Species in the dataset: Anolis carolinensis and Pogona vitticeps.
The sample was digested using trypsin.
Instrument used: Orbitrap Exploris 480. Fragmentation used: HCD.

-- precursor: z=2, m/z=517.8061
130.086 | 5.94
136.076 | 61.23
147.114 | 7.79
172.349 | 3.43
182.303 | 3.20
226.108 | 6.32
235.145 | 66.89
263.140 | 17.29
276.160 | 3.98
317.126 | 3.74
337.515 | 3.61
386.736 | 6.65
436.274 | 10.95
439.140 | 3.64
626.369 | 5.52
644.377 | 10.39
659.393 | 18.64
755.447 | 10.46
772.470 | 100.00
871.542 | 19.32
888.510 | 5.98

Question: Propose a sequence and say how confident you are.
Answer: YVLNRIEK, probability 99%

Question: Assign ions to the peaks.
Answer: 130.086 (y1-17); 136.076 (imm Y); 147.114 (y1); 235.145 (a2); 263.140 (b2); 276.160 (y2); 386.736 (y6(2+)); 436.274 (y7(2+)); 659.393 (y5); 755.447 (y6-17); 772.470 (y6); 871.542 (y7); 888.510 (b7)